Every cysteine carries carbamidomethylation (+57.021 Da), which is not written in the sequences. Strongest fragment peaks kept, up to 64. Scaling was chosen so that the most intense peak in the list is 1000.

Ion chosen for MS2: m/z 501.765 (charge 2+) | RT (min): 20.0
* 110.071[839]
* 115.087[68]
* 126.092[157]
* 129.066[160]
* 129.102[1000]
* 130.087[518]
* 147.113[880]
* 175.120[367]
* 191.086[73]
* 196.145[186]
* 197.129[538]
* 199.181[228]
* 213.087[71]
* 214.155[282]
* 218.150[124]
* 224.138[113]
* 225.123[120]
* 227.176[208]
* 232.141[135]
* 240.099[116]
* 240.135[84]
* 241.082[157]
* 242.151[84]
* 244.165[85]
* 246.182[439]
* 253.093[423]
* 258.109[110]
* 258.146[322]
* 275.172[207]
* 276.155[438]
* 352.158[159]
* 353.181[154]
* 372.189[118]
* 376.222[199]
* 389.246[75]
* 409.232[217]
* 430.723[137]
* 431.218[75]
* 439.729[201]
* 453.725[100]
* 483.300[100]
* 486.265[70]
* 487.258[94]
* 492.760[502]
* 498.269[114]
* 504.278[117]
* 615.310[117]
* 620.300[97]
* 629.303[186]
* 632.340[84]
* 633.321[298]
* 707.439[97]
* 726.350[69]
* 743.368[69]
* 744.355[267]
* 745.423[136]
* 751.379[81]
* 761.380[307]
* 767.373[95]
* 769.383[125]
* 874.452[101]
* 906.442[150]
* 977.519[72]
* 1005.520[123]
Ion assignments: 129.102 -> y1-H2O+; 130.087 -> y1-NH3+; 147.113 -> y1+; 214.155 -> a2+; 218.150 -> y2+; 224.138 -> b2-H2O+; 225.123 -> b2-NH3+; 242.151 -> b2+; 258.146 -> y3-NH3+; 275.172 -> y3+; 353.181 -> b3-NH3+; 372.189 -> y7-H2O++; 376.222 -> y4+; 486.265 -> y5-H2O+; 492.760 -> prec-H2O++; 504.278 -> y5+; 615.310 -> y6-H2O+; 633.321 -> y6+; 743.368 -> y7-H2O+; 744.355 -> y7-NH3+; 761.380 -> y7+; 767.373 -> b7-H2O+
Best hit: QLQEQTGAK [almost certain]
Formula: C41H71N13O16 | Calculated mass: 1001.5142 Da | Matched intensity: 44% | Bond coverage: 7 of 8 | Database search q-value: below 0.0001 | Residues whose order the peaks leave open: Q1-L2

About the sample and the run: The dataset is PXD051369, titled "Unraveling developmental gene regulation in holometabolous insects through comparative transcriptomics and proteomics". The specimen is from Bombyx mori. Sample conditions: material: whole animal; time: pupa, day 3 post-pupation; stage: pupa. Proteolytic enzyme: trypsin. Acquisition: HCD on Orbitrap Exploris 480.